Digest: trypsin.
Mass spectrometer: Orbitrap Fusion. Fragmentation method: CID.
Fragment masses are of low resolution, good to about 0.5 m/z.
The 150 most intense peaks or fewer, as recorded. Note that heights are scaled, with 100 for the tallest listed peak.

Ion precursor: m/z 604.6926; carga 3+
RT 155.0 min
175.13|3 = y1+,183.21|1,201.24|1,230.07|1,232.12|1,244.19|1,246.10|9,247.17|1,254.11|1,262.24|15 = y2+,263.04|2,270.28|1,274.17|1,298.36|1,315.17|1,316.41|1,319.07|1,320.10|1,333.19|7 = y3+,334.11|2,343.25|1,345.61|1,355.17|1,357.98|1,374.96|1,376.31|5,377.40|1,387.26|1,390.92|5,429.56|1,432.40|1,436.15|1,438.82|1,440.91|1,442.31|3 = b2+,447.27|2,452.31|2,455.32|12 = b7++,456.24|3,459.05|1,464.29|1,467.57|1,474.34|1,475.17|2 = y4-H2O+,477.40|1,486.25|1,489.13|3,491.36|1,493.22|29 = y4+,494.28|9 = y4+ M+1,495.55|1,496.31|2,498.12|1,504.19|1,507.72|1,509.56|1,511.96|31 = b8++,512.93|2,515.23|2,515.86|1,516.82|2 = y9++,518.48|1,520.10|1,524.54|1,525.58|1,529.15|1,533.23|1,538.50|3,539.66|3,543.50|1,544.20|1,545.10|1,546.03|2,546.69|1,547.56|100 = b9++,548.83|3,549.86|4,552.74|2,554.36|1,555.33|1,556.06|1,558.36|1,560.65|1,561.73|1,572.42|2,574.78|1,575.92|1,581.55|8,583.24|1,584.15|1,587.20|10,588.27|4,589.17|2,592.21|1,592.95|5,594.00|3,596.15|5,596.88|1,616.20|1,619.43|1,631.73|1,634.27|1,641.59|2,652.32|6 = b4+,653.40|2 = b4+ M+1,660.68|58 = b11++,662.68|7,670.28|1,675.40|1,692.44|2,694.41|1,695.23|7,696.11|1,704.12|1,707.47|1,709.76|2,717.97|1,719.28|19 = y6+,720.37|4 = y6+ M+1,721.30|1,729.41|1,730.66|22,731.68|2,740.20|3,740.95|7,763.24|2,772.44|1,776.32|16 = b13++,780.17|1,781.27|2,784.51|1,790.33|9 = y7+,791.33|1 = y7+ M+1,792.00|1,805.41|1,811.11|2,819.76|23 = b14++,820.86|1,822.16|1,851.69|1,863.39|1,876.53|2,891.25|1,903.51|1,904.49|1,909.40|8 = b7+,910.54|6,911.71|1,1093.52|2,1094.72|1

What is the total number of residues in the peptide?
15 amino acid residues.

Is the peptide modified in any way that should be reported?
Yes (a TMT 6/10/11-plex tag on the N-terminus and carbamidomethylation on C12).

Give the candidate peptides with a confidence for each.
[TMT6plex]-LVPLGAELALLC[Carbamidomethyl]ASR
P(correct): 99%

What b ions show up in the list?
b2, b4, b7, b8, b9, b11, b13 and b14.

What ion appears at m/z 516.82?
At m/z 516.82: y9++, corresponding to the last 9 residues (ELALLCASR), charge 2+.

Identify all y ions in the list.
y1, y2, y3, y4, y6, y7 and y9.

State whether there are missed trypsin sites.
None present.